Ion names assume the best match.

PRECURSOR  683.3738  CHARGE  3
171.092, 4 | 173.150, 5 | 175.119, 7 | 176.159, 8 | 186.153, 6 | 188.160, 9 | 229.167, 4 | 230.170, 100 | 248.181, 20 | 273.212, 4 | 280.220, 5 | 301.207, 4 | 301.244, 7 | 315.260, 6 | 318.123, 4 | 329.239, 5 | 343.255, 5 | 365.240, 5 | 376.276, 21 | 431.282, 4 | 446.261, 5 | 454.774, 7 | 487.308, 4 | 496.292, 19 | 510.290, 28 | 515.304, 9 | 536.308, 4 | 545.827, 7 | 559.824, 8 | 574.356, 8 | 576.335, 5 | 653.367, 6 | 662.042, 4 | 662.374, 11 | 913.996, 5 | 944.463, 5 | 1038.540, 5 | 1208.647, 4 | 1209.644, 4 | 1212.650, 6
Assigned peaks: y(1) +R = 175.12 | y(8) = 944.46 | b(1) +(tmt)-I = 343.26 | y(2)-NH3 = 318.12 | a(1) = 315.26 | precursor-CH4SO 3+ = 662.04 | tag ion = 230.17
Best match: (tmt)-IAEM(ox)GK(tmt)PVLGENC(cam)R - 60%

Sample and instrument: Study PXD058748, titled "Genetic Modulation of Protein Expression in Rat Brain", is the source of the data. Material from Rattus norvegicus was analysed. Sample conditions: material: whole brain. The digesting enzyme was trypsin. These are HCD spectra acquired on Orbitrap Fusion.